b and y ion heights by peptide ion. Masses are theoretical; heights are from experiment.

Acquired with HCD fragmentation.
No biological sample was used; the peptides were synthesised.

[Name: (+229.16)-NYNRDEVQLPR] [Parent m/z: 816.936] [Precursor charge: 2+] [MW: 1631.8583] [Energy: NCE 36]
# ProductMz,norm. int.,Ion
175.119,549,y1
272.172,461,y2
344.213,198,b1
385.256,132,y3
446.727,110,b5++
507.276,99,b2
511.249,143,b6++
513.314,99,y4
560.783,55,b7++
612.383,417,y5
621.319,110,b3
624.812,1000,b8++
645.333,88,y10++
681.354,517,b9++
729.881,253,b10++
741.425,692,y6
777.421,187,b4
856.452,286,y7
892.447,439,b5
1021.490,220,b6
1120.558,143,b7
1248.617,275,b8
1361.701,264,b9

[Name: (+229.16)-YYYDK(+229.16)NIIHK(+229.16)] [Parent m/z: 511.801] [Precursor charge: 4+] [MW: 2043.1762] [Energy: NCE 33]
# ProductMz,norm. int.,Ion
257.171,500,y2++
313.713,90,y3++
370.255,20,y4++
376.276,410,y1
393.234,40,b1
404.273,70,y6+++
427.276,10,y5++
513.335,1000,y2
551.324,10,y9+++
556.297,170,b2
556.977,20,b9+++
596.326,360,b5++
626.419,150,y3
653.348,980,b6++
709.890,400,b7++
719.360,30,b3
766.432,130,b8++
834.387,40,b4

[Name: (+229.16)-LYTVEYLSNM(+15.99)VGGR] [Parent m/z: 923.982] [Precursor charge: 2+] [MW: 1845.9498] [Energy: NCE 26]
# ProductMz,norm. int.,Ion
175.119,240,y1
289.162,130,y3
343.254,1000,b1
388.230,80,y4
506.318,500,b2
607.365,370,b3
649.309,80,y6
706.434,320,b4
736.341,200,y7
835.476,480,b5
849.425,170,y8
998.540,280,b6
1012.488,230,y9
1111.624,280,b7
1141.531,270,y10
1198.656,130,b8
1240.599,180,y11
1312.699,120,b9
1341.647,210,y12
1504.710,410,y13
1558.802,70,b11

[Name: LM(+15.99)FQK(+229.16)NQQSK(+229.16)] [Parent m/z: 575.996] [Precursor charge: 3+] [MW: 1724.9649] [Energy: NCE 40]
# ProductMz,norm. int.,Ion
261.127,330,b2
376.276,650,y1
408.195,60,b3
463.308,1000,y2
591.366,530,y3
595.867,300,y6++
659.896,140,y7++
719.425,200,y4
733.430,400,y8++
833.468,230,y5

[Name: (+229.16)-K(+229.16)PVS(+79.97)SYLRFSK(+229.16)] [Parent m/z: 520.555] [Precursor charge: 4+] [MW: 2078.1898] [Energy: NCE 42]
# ProductMz,norm. int.,Ion
232.158,10,y2++
294.218,1000,b1++
342.744,70,b2++
376.276,330,y1
383.742,50,y4++
392.278,170,b3++
440.284,90,y5++
463.308,580,y2
521.816,70,y6++
565.332,150,y7++
587.428,150,b1
610.376,670,y3

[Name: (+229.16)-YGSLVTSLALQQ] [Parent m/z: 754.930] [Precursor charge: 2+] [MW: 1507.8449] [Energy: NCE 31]
# ProductMz,norm. int.,Ion
147.076,374,y1
275.135,396,y2
388.219,121,y3
393.234,44,b1
450.255,22,b2
459.256,44,y4
537.287,66,b3
650.371,352,b4
749.440,527,b5
850.487,286,b6
937.519,561,b7
1050.603,406,b8
1121.640,1000,b9
1234.724,374,b10
1362.783,99,b11

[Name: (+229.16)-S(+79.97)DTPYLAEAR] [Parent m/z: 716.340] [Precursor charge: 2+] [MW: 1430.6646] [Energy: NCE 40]
# ProductMz,norm. int.,Ion
175.119,900,y1
246.156,1000,y2
375.199,70,y3
397.169,90,b1
410.222,20,y7++
446.236,130,y4
512.195,80,b2
559.320,90,y5
613.243,70,b3
722.383,50,y6
819.436,300,y7
873.359,120,b5
920.484,440,y8
986.443,30,b6
1035.510,50,y9